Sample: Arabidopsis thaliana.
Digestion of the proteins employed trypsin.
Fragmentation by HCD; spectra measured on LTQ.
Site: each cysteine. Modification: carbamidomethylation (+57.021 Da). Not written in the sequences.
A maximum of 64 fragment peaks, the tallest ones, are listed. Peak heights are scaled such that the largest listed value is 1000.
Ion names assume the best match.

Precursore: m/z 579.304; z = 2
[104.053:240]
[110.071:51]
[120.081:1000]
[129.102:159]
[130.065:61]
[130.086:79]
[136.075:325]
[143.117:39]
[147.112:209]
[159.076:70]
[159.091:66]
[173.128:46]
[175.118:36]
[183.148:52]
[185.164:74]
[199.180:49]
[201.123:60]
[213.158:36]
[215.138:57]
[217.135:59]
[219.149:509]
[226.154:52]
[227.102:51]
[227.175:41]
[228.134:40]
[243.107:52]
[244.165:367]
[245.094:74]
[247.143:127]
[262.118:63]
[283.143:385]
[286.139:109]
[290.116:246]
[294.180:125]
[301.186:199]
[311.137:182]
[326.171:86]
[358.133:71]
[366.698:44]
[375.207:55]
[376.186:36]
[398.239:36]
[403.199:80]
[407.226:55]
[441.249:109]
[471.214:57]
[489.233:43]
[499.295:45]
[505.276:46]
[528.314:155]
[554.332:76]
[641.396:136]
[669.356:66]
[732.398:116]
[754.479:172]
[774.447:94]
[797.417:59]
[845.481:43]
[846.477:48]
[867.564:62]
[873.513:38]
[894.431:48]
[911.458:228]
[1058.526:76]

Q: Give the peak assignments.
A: 147.112 = y1+, 294.180 = y2+, 441.249 = y3+, 554.332 = y4+, 669.356 = y5+, 797.417 = y6+, 911.458 = y7+, 1058.526 = y8+, 247.143 = b2+, 129.102 = y1-H2O+, 130.086 = y1-NH3+, 894.431 = y7-NH3+, 219.149 = a2+, 358.133 = int NQD, 376.186 = int DLF, 120.081 = imm F

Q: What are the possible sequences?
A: VFNQDLFFK
Confidence: confident
Could also be: none found
Likely co-fragmented peptide: TGMIILGGGLPK (2+, m/z 578.84): 159.076 = b2+, 244.165 = y2+, 290.116 = b3+, 403.199 = b4+, 528.314 = y6+, 641.396 = y7+, 754.479 = y8+, 867.564 = y9+